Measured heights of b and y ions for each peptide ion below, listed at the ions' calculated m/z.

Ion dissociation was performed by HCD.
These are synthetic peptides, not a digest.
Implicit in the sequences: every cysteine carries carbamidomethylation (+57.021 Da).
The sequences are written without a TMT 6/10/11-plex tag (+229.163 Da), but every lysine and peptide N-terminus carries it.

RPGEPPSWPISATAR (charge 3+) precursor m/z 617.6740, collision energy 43
175.119 / 57 "y1"; 193.639 / 4 "b1²⁺"; 246.156 / 8 "y2"; 270.676 / 12 "b3²⁺"
335.198 / 48 "b4²⁺"; 347.204 / 6 "y3"; 358.208 / 5 "y7²⁺"; 383.724 / 72 "b5²⁺"
386.271 / 27 "b1"; 418.241 / 18 "y4"; 432.250 / 24 "b6²⁺"; 475.766 / 30 "b7²⁺"
505.273 / 73 "y5"; 540.346 / 6 "b3"; 543.291 / 1 "y10²⁺"; 568.806 / 20 "b8²⁺"
591.817 / 4 "y11²⁺"; 618.357 / 46 "y6"; 669.388 / 35 "b4"; 673.875 / 2 "b10²⁺"
715.410 / 100 "y7"; 766.441 / 3 "b5"; 863.494 / 1 "b6"; 901.489 / 7 "y8"
950.526 / 15 "b7"; 988.521 / 8 "y9"; 1085.574 / 7 "y10"; 1136.605 / 3 "b8"
1182.627 / 5 "y11"

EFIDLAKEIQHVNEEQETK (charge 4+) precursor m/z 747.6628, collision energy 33
359.213 / 9 "b1"; 376.276 / 21 "y1"; 477.323 / 33 "y2"; 506.281 / 9 "b2"
595.010 / 17 "b11³⁺"; 606.366 / 26 "y3"; 619.365 / 9 "b3"; 628.033 / 8 "b12³⁺"
638.389 / 21 "b7²⁺"; 666.047 / 14 "b13³⁺"; 671.844 / 3 "y9²⁺"; 702.911 / 66 "b8²⁺"
709.061 / 8 "b14³⁺"; 734.392 / 49 "b4"; 752.086 / 10 "y15³⁺"; 759.453 / 38 "b9²⁺"
794.762 / 4 "b16³⁺"; 823.482 / 100 "b10²⁺"; 837.776 / 1 "b17³⁺"; 847.476 / 8 "b5"
863.467 / 18 "y5"; 892.011 / 15 "b11²⁺"; 918.513 / 5 "b6"; 941.546 / 4 "b12²⁺"
992.510 / 11 "y6"; 998.567 / 2 "b13²⁺"; 1063.088 / 2 "b14²⁺"; 1106.553 / 30 "y7"
1127.626 / 2 "y15²⁺"; 1205.621 / 6 "y8"; 1342.680 / 2 "y9"; 1404.814 / 2 "b8"
1645.957 / 1 "b10"

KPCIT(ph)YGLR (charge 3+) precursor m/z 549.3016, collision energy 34
175.119 / 59 "y1"; 288.203 / 4 "y2"; 294.218 / 100 "b1²⁺"; 342.744 / 3 "b2²⁺"
345.224 / 10 "y3"; 422.759 / 18 "b3²⁺"; 479.301 / 15 "b4²⁺"; 508.288 / 36 "y4"
530.238 / 2 "y8²⁺"; 587.428 / 15 "b1"; 679.851 / 3 "b7²⁺"; 736.393 / 2 "b8²⁺"
844.512 / 3 "b3"; 1059.469 / 2 "y8"

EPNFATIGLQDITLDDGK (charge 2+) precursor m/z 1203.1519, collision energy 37
359.213 / 75 "b1"; 376.276 / 10 "y1"; 433.297 / 100 "y2"; 456.266 / 5 "b2"
548.324 / 37 "y3"; 570.308 / 16 "b3"; 663.351 / 20 "y4"; 717.377 / 19 "b4"
776.435 / 12 "y5"; 788.414 / 25 "b5"; 877.483 / 22 "y6"; 889.462 / 27 "b6"
990.567 / 17 "y7"; 1002.546 / 13 "b7"; 1059.567 / 11 "b8"; 1105.594 / 9 "y8"
1172.651 / 5 "b9"; 1233.652 / 7 "y9"; 1300.710 / 3 "b10"; 1346.736 / 4 "y10"
1403.758 / 13 "y11"; 1415.737 / 5 "b11"; 1516.842 / 2 "y12"; 1528.821 / 1 "b12"
1617.890 / 4 "y13"; 1688.927 / 2 "y14"

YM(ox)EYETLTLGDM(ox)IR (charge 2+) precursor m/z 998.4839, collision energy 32
175.119 / 4 "y1"; 288.203 / 1 "y2"; 393.234 / 6 "b1"; 435.238 / 5 "y3"
540.269 / 2 "b2"; 669.312 / 2 "b3"; 821.419 / 1 "y7"; 934.503 / 100 "y8"
961.417 / 2 "b5"; 1035.550 / 1 "y9"; 1062.465 / 1 "b6"; 1175.549 / 1 "b7"

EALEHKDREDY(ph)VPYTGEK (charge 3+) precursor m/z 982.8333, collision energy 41
359.213 / 69 "b1"; 376.276 / 79 "y1"; 430.250 / 64 "b2"; 505.318 / 20 "y2"
543.334 / 27 "b3"; 562.340 / 49 "y3"; 641.364 / 17 "b7²⁺"; 663.387 / 50 "y4"
672.377 / 48 "b4"; 809.435 / 19 "b5"; 826.451 / 16 "y5"; 841.449 / 79 "b10²⁺"
923.504 / 100 "y6"; 1281.720 / 29 "b7"

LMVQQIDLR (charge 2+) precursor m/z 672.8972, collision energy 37
175.119 / 23 "y1"; 288.203 / 100 "y2"; 343.254 / 30 "b1"; 403.230 / 2 "y3"
474.295 / 20 "b2"; 573.363 / 16 "b3"; 644.373 / 2 "y5"; 701.422 / 14 "b4"
772.431 / 3 "y6"; 829.480 / 13 "b5"; 871.500 / 4 "y7"; 942.564 / 4 "b6"
1002.540 / 9 "y8"; 1057.591 / 28 "b7"

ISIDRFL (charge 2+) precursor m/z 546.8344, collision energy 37
132.102 / 15 "y1"; 279.170 / 27 "y2"; 343.254 / 43 "b1"; 407.753 / 96 "b5²⁺"
430.286 / 36 "b2"; 435.271 / 94 "y3"; 481.287 / 12 "b6²⁺"; 543.370 / 40 "b3"
658.397 / 100 "b4"; 663.382 / 6 "y5"; 750.414 / 83 "y6"

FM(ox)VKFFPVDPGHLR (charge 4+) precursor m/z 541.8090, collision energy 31
175.119 / 6 "y1"; 213.135 / 10 "y3²⁺"; 241.645 / 4 "y4²⁺"; 288.203 / 5 "y2"
290.172 / 97 "y5²⁺"; 347.685 / 6 "y6²⁺"; 377.239 / 5 "b1"; 425.262 / 10 "y3"
445.746 / 7 "y8²⁺"; 482.283 / 28 "y4"; 490.804 / 49 "b4²⁺"; 524.274 / 11 "b2"
564.338 / 60 "b5²⁺"; 579.336 / 100 "y5"; 623.342 / 2 "b3"; 637.872 / 66 "b6²⁺"
686.399 / 1 "b7²⁺"; 694.363 / 20 "y6"; 735.933 / 6 "b8²⁺"; 793.432 / 48 "y7"
890.484 / 13 "y8"

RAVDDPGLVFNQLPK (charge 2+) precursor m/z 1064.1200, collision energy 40
376.276 / 16 "y1"; 386.271 / 9 "b1"; 457.308 / 3 "b2"; 470.756 / 2 "b7²⁺"
473.328 / 67 "y2"; 527.298 / 6 "b8²⁺"; 556.377 / 5 "b3"; 576.832 / 5 "b9²⁺"
586.413 / 6 "y3"; 650.367 / 1 "b10²⁺"; 671.404 / 45 "b4"; 707.388 / 2 "b11²⁺"
771.417 / 1 "b12²⁺"; 786.431 / 100 "b5"; 828.514 / 2 "y5"; 940.505 / 2 "b7"
975.582 / 2 "y6"; 1053.589 / 4 "b8"; 1152.657 / 2 "b9"; 1341.809 / 4 "y10"
1413.769 / 2 "b11"; 1541.827 / 1 "b12"

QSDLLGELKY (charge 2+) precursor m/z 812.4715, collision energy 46
358.229 / 24 "b1"; 445.261 / 9 "b2"; 539.339 / 12 "y2"; 560.288 / 100 "b3"
652.423 / 7 "y3"; 673.372 / 22 "b4"; 781.466 / 2 "y4"; 786.456 / 9 "b5"
838.487 / 6 "y5"; 843.477 / 10 "b6"; 951.571 / 2 "y6"; 972.520 / 9 "b7"
1064.655 / 1 "y7"; 1085.604 / 1 "b8"

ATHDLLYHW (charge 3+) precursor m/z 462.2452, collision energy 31
205.097 / 19 "y1"; 270.161 / 23 "b3²⁺"; 301.207 / 7 "b1"; 327.674 / 100 "b4²⁺"
342.156 / 24 "y2"; 384.216 / 76 "b5²⁺"; 402.255 / 38 "b2"; 440.758 / 21 "b6²⁺"
505.219 / 6 "y3"; 539.314 / 7 "b3"; 618.303 / 8 "y4"; 654.341 / 24 "b4"
731.388 / 7 "y5"; 767.425 / 21 "b5"; 846.414 / 9 "y6"; 880.509 / 22 "b6"
1043.572 / 20 "b7"